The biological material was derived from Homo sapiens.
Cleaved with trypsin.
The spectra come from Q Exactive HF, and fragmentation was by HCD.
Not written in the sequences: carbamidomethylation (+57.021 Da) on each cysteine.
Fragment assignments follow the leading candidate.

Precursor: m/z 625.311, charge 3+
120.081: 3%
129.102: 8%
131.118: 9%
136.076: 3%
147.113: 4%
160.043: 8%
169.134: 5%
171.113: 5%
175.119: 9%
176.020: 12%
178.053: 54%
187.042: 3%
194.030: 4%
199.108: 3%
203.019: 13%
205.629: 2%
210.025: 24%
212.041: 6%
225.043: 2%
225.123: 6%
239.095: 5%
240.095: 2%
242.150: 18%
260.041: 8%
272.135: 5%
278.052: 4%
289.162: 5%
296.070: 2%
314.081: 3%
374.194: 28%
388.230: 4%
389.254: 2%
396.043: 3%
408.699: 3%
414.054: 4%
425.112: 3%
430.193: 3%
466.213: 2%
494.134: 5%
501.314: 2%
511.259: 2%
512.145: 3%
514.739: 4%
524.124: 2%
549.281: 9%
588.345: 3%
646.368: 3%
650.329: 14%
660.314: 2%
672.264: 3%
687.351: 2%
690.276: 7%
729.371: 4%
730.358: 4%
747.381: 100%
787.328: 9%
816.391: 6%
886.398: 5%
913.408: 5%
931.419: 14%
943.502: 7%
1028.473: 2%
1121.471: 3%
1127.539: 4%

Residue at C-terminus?
It is arginine (R).

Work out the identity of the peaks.
y1+ +R at 175.12, y3+ +LT at 389.25, y4+ +C at 549.28, y5+ +T at 650.33, y6+ +P at 747.38, y6++ at 374.19, y8+ +PV at 943.50, b2+ +LQ at 242.15, b6+ at 687.35, b7+ +E at 816.39, b7++ at 408.70, b8+ +D at 931.42, b8++ at 466.21, b9+ +P at 1028.47, b9++ at 514.74, b10+ +V at 1127.54, y6-H2O+ at 729.37, y6-NH3+ at 730.36, b2-NH3+ at 225.12, b8-H2O+ at 913.41, int. PT-CO at 171.11, int. PT at 199.11, int. KGED at 430.19

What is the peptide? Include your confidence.
LQMEKGEDPVPTCLTR
Est. probability: 99%

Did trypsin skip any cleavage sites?
1, located after K5.